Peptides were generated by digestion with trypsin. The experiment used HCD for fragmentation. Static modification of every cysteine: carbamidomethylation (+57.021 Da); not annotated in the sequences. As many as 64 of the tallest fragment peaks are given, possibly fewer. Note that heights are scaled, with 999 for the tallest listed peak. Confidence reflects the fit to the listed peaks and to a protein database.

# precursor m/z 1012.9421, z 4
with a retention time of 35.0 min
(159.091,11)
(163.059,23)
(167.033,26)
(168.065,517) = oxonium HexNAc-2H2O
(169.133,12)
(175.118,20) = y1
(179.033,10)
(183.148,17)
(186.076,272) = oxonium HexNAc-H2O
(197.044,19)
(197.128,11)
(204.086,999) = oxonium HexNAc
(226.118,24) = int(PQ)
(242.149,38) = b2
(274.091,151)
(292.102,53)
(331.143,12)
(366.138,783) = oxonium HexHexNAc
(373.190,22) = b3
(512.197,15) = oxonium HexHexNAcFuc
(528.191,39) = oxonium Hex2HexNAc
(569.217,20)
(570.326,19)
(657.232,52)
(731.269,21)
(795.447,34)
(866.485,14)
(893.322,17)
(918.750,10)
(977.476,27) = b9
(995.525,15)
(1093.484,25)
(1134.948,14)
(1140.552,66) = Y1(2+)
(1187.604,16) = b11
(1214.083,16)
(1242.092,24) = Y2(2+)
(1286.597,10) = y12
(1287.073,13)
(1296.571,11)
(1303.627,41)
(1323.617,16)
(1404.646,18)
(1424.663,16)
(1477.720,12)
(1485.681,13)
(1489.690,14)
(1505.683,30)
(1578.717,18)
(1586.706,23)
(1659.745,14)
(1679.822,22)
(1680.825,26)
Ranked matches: {"IQMLSFAGEPLPQNSSMAR plus an N-glycan near 1972 Da; its composition is open": "90%"}
Precursor neutral mass: 4047.739 Da